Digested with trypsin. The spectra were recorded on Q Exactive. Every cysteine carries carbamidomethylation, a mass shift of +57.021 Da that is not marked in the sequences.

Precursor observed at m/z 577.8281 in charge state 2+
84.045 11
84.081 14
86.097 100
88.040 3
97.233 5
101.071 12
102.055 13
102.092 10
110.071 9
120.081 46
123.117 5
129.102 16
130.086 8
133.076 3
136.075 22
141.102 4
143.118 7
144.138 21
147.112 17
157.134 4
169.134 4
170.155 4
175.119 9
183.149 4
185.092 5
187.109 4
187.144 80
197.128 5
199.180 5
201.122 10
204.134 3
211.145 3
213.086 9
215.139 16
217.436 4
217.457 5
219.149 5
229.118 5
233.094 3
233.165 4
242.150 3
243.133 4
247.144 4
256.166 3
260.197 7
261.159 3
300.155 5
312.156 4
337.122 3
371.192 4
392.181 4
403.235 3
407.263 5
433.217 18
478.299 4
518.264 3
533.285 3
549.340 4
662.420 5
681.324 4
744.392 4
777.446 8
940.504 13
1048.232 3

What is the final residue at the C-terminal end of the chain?
Lysine, symbol K.

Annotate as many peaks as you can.
147.11 y1
260.20 y2
407.26 y3
478.30 y4
549.34 y5
662.42 y6
777.45 y7
940.50 y8
215.14 b2
129.10 y1-H2O
130.09 y1-NH3
197.13 b2-H2O
187.14 a2
201.12 DL-CO internal
229.12 DL internal
233.17 FL-CO internal
256.17 LAA internal
261.16 FL internal
300.16 DLA internal
371.19 DLAA internal
392.18 LYD internal
403.24 LAAF internal
84.08 imm. K-NH3
86.10 imm. L/I
88.04 imm. D
120.08 imm. F
136.08 imm. Y

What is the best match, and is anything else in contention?
TLYDLAAFLK (confidence 99%)

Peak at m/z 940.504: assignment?
The peak at m/z 940.504 is y8: the last 8 residues (YDLAAFLK), charge 1+.

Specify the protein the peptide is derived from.
Mitochondrial import inner membrane translocase subunit TIM50 (timm50, Q6NWD4), residues 310 to 319.